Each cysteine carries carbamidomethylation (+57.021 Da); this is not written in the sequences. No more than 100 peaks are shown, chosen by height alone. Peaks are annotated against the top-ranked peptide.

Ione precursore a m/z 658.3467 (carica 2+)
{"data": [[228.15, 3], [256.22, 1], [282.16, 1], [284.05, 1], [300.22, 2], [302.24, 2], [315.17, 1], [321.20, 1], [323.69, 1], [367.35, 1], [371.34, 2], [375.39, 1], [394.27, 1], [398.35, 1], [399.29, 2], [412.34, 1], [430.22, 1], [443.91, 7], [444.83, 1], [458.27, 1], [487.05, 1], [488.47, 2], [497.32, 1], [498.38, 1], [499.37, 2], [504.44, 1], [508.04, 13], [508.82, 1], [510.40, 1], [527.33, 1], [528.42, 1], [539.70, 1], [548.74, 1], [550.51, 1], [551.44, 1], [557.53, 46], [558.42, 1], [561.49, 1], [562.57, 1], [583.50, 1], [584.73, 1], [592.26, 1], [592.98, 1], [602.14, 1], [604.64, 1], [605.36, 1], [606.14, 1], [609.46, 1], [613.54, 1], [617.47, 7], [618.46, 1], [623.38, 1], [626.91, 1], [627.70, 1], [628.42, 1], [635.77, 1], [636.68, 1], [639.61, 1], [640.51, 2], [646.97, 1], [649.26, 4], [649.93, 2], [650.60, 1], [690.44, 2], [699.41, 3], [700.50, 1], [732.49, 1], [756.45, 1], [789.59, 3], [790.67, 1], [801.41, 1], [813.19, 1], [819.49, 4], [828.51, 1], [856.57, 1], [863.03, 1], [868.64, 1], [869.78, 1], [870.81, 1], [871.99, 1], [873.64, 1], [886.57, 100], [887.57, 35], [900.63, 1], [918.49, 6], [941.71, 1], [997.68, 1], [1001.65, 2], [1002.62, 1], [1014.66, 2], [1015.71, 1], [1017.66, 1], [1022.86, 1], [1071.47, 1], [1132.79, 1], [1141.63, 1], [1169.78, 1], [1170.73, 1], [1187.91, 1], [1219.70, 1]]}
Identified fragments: y(8)+ (886.57); y(10)++ (557.53); y(8)+ 13C (887.57); y(9)++ (508.04); y(5)+ (617.47); y(8)++ (443.91); b(7)+ (699.41); y(7)+ (789.59); y(4)+ (488.47); y(9)+ (1014.66); y(5)+ 13C (618.46); b(7)+ 13C (700.50); y(9)+ 13C (1015.71); y(7)+ 13C (790.67)
Potential peptides:
1) SDVKPGDELTVR, 99%
Mods: none
Chemical formula: C55H94N16O21
Intensity explained: 74%
Cleavages seen: 6 of 11
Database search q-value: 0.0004
From protein: RQC P-site tRNA stabilizing factor (rqcP, P37557)
Residues: 39-50
Neutral mass: 1314.679 Da

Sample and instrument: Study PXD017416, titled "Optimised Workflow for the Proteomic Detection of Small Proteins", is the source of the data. Biological source: Bacillus subtilis subsp. subtilis str. 168. Experimental condition: strain: 168 trp+; material: cells (intracellular proteins); extract: Lys-C digest; method: LTQ Orbitrap Elite, CID. Tandem mass spectra were obtained by CID. Fragment m/z values are accurate only to about 0.5.